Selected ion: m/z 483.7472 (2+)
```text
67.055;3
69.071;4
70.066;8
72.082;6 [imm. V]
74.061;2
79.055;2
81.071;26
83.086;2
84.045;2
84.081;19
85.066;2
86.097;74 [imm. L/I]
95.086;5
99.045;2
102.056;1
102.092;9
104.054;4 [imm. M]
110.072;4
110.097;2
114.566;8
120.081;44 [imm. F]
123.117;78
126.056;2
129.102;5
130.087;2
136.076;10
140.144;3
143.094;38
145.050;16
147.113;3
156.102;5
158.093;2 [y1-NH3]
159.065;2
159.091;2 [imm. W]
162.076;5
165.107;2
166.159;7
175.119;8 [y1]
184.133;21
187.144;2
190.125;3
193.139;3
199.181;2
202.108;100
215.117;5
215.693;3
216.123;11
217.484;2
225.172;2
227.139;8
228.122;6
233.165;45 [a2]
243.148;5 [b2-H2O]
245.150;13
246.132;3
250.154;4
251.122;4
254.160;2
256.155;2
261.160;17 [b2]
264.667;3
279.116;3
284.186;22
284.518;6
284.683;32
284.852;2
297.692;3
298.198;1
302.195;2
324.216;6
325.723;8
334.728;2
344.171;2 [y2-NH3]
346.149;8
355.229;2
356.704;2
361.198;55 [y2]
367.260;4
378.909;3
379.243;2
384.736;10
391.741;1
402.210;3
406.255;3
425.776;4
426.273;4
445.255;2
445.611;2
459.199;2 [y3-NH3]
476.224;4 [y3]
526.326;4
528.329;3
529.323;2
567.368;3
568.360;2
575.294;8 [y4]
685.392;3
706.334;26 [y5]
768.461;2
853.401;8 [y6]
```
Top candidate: IFMVDWR (99%)
Mods: none; Share of listed intensity explained: 33%; Bonds covered: 6 of 6; From protein: Leucine Rich Repeat Protein Kinase (LRR-PK, D7FM46); Location: 611-617; Taxon: Ectocarpus siliculosus; Neutral mass: 965.480 Da; Order taken from the database: none

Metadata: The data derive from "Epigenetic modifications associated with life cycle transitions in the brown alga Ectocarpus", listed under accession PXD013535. The sample under study is from Ectocarpus siliculosus. Proteolysis: trypsin. These are HCD spectra acquired on Q Exactive HF-X.